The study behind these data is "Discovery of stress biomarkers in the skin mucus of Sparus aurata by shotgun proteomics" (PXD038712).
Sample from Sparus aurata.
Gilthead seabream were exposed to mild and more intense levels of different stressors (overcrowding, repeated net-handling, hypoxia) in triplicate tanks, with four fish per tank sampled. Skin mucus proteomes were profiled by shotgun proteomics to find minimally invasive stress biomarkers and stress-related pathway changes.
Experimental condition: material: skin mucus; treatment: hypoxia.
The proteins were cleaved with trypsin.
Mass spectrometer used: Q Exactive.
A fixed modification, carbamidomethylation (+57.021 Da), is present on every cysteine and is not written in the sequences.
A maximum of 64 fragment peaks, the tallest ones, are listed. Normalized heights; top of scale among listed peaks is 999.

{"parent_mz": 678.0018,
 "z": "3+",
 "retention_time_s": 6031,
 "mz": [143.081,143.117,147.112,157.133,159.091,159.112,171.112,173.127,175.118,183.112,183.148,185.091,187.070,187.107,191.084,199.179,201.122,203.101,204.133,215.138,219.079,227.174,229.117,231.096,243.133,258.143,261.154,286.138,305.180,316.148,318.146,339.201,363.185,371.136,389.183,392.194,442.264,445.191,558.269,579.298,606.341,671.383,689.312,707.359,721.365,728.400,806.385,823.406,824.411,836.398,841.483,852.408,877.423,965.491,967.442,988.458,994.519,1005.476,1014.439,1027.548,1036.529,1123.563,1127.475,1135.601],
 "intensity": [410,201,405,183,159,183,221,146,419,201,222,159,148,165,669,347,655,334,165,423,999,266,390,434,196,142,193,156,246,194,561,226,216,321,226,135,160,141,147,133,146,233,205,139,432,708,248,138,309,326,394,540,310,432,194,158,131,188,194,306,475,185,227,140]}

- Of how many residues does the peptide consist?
  Residues: 18.

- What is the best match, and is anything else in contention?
  1. LESDIMPLQQANSELSEK (secure, 99%)

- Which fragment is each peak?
  147.11 is y1; 215.14 is a2; 243.13 is b2; 258.14 is y2-18; 363.19 is y3; 445.19 is b4; 558.27 is b5; 689.31 is b6; 806.39 is y7; 877.42 is y8; 988.46 is y9-17; 1005.48 is y9
Further peaks fit a co-eluting peptide: SMVALMDTSITGK [z=2] - 204.13 is y2; 219.08 is b2; 305.18 is y3; 318.15 is b3; 389.18 is b4; 606.34 is y6; 721.37 is y7; 852.41 is y8; 965.49 is y9; 1036.53 is y10; 1135.60 is y11